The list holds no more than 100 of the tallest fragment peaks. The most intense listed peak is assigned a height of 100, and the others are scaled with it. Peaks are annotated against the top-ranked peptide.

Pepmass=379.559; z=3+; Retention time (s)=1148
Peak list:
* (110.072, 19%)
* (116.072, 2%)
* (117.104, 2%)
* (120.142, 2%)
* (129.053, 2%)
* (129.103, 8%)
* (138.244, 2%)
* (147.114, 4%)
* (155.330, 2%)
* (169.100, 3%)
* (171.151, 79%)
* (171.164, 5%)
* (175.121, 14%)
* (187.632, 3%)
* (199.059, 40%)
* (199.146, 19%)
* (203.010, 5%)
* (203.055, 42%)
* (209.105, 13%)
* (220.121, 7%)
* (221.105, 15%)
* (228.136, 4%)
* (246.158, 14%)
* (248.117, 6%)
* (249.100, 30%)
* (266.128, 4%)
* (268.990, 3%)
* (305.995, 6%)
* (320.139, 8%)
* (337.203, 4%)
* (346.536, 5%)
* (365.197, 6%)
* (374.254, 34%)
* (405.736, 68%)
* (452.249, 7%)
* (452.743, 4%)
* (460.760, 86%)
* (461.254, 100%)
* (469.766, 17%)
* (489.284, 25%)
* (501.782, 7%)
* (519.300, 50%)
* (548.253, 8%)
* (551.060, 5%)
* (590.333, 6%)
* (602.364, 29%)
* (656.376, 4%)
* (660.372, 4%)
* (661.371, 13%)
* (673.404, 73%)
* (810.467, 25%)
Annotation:
| m/z | ion |
|---|---|
| 110.07 | immonium H |
| 171.15 | a2 |
| 175.12 | y1 |
| 187.63 | y3++ |
| 199.15 | b2 |
| 209.11 | int HA |
| 228.14 | int VQ |
| 246.16 | y2 |
| 266.13 | int QH |
| 337.20 | y6++ |
| 346.54 | y9+++ |
| 365.20 | int VQH |
| 374.25 | y3 |
| 405.74 | y7++ |
| 460.76 | y8-H2O++ |
| 461.25 | y8-NH3++ |
| 469.77 | y8++ |
| 489.28 | y4 |
| 519.30 | y9++ |
| 602.36 | y5 |
| 656.38 | y6-NH3 |
| 673.40 | y6 |
| 810.47 | y7 |
Putative IDs:
  VVQHALDKAR	firm
Mods: none
Formula: C49H85N17O14
Share of listed intensity explained: 74%
Cleavages seen: 9 of 9
From protein: ATP-binding cassette sub-family B member 5 (ABCB5, Q2M3G0)
Organism: Homo sapiens
Precursor neutral mass: 1135.655 Da

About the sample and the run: The sample was obtained from Homo sapiens. Digestion was done with trypsin. MS2 fragmentation method: HCD.